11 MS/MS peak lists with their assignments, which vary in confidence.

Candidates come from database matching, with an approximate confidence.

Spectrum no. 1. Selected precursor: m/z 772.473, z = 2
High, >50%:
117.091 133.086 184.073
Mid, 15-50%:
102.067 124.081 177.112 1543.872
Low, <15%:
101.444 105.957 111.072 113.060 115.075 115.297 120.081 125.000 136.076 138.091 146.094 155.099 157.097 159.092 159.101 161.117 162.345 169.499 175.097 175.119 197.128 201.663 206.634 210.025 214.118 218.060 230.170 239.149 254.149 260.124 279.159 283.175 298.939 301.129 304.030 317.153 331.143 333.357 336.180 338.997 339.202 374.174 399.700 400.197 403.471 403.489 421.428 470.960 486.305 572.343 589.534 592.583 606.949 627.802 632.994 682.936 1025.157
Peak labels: no ion series assigned
Candidates: unknown
Observed mass: 1542.931 Da

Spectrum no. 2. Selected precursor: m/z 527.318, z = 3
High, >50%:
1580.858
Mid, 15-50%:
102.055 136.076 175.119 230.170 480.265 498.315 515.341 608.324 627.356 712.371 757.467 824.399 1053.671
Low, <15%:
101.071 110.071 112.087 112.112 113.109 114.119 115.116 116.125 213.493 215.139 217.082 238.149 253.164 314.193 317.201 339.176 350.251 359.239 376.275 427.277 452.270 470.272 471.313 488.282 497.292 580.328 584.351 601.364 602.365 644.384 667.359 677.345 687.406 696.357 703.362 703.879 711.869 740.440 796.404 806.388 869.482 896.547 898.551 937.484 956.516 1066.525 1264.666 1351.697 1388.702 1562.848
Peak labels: no ion series assigned
Candidates: no peptide assigned
Observed mass: 1578.932 Da

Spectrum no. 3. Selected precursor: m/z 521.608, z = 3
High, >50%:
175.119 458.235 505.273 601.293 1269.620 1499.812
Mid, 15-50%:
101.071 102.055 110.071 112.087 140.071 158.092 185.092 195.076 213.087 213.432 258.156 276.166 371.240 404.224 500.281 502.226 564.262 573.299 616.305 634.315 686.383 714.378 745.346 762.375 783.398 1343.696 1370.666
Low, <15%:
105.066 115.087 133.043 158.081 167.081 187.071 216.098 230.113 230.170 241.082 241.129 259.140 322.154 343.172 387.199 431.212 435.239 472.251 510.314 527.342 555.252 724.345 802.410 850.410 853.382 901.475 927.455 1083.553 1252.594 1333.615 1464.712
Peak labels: no ion series assigned
Candidates: no reliable match
Observed mass: 1561.802 Da

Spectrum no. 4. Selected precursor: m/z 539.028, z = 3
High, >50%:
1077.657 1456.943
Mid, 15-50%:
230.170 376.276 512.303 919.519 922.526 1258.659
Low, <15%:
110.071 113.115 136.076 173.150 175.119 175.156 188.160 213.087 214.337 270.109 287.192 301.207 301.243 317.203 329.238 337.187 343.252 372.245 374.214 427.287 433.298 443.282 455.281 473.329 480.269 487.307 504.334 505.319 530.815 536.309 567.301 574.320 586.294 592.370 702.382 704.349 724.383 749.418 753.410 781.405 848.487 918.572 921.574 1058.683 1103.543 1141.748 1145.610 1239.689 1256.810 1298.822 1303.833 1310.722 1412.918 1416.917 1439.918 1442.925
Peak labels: no ion series assigned
Candidates: not identified
Observed mass: 1614.062 Da

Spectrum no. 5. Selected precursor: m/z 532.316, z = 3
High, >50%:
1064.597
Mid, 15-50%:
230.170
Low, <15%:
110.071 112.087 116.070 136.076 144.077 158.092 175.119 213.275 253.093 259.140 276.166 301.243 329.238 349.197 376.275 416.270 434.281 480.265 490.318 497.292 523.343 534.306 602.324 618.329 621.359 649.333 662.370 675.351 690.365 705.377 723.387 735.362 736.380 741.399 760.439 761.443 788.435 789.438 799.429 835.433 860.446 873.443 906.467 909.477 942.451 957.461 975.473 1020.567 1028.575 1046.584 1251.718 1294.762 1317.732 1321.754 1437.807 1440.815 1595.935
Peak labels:
mz,ion
175.12,y1 +R
741.40,y7
329.24,b1 +(tmt)-V
1321.75,b10
158.09,y1-NH3
301.24,a1
112.09,Imm-R-NH3
230.17,tag ion
Candidates:
  (tmt)-VLQQRPNANAVR [65%]
  something else [35%]
Observed mass: 1593.926 Da

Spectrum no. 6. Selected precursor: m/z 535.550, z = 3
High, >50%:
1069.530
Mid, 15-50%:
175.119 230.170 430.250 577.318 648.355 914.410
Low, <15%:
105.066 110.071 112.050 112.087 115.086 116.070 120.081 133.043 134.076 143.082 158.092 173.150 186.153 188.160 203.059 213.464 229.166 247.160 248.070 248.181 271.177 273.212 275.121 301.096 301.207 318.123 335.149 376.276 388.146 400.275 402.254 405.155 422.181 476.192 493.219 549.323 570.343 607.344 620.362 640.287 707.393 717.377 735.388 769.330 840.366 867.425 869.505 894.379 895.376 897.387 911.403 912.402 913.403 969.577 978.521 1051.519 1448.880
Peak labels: no ion series assigned
Candidates: no reliable match
Observed mass: 1603.628 Da

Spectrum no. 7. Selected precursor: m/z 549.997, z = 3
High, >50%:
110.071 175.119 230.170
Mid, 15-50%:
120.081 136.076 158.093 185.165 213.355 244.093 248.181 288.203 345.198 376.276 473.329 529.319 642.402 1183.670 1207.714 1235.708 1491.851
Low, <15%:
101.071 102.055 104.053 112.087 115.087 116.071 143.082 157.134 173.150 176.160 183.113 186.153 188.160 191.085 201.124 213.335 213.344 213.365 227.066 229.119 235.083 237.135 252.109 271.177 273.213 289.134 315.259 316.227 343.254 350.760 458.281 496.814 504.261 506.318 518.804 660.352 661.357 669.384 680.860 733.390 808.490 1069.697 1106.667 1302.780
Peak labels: no ion series assigned
Candidates: no confident match
Observed mass: 1646.969 Da

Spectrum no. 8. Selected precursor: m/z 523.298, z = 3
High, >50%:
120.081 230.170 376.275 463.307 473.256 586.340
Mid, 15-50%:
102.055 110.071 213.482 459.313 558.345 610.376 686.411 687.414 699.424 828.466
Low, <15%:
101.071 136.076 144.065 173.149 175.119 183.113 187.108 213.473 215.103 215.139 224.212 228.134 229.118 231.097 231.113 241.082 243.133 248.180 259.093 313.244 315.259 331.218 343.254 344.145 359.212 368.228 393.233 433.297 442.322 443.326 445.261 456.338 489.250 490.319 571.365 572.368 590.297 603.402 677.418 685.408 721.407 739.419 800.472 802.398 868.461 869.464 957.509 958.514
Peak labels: no ion series assigned
Candidates: no reliable match
Observed mass: 1566.872 Da

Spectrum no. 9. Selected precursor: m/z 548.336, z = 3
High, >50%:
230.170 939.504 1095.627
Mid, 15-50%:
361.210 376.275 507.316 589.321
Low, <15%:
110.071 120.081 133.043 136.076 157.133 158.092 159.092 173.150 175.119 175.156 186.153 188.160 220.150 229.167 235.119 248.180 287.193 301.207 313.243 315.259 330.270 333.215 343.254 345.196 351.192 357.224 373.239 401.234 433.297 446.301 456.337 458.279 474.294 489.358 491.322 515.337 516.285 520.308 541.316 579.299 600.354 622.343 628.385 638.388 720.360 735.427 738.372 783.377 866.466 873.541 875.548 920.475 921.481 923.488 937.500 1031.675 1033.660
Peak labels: no ion series assigned
Candidates: unassigned
Observed mass: 1641.986 Da

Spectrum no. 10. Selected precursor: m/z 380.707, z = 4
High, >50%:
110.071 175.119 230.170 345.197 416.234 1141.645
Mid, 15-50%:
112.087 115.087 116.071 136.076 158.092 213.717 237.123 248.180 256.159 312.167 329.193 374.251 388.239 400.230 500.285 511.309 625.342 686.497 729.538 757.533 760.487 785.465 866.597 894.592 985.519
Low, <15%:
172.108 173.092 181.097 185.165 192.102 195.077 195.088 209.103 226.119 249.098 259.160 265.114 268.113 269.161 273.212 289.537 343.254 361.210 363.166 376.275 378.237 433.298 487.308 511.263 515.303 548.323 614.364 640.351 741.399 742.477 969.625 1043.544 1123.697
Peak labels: no ion series assigned
Candidates: no reliable match
Observed mass: 1518.799 Da

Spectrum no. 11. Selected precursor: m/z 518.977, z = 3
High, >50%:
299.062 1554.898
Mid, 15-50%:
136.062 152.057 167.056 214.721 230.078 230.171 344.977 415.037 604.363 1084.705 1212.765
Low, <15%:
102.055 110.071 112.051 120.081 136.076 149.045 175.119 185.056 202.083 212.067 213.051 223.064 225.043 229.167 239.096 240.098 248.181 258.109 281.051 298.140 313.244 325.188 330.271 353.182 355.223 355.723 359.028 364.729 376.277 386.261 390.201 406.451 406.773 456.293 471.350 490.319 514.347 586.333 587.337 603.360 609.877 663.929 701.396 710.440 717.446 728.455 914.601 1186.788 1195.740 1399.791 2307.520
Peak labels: no ion series assigned
Candidates: unidentified
Observed mass: 1553.909 Da

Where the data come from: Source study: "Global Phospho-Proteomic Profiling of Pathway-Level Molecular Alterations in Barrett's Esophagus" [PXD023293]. The sample analysed here came from Homo sapiens. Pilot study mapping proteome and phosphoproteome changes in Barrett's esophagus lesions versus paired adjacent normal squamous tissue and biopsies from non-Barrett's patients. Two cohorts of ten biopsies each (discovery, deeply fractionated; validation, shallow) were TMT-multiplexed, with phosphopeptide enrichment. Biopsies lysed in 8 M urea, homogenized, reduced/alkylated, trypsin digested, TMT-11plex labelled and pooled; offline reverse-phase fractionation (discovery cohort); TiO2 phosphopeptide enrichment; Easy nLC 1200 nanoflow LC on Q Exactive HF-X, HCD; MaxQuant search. Peptides were produced with trypsin as the protease. Instrument for these spectra: Q Exactive HF-X. Fragments with a clear isotope pattern were recalculated as singly charged ions.